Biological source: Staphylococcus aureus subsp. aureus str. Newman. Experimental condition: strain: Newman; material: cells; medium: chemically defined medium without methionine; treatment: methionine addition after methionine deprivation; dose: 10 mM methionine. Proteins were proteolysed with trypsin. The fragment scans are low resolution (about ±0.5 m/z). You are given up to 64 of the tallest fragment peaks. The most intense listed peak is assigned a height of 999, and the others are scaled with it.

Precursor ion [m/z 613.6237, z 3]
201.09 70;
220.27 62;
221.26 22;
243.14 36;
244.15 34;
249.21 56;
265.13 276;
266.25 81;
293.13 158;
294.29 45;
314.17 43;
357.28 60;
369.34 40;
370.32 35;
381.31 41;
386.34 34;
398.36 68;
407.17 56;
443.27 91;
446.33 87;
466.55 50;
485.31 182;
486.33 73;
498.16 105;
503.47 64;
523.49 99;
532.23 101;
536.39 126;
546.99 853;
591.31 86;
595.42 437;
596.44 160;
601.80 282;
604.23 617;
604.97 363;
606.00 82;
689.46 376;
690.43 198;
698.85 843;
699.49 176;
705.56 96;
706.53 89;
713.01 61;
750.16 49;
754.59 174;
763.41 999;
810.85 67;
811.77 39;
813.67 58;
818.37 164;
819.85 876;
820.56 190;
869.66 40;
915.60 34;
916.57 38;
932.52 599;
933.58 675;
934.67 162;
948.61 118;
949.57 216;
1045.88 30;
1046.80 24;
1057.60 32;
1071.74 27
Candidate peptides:
  AEIEGEM[Oxidation]GDTHVGLQAR[Label:13C(6)15N(4)] (0.99)
Modified residues: oxidation on M7 and a heavy SILAC label on R17 | Cleavages seen: 6 of 16 | Organism: Staphylococcus aureus | Order taken from the database: A1-E2, G5-M7, G8-D9, T10-G13, L14-R17
Peak assignments: 763.41 -> y14++; 819.85 -> y15++; 546.99 -> y15+++; 698.85 -> y13++; 754.59 -> y14-H2O++; 536.39 -> y5-H2O; 532.23 -> y10++; 523.49 -> y10-H2O++; 443.27 -> b4; 446.33 -> y8++; 201.09 -> b2; 249.21 -> y4++; 314.17 -> b3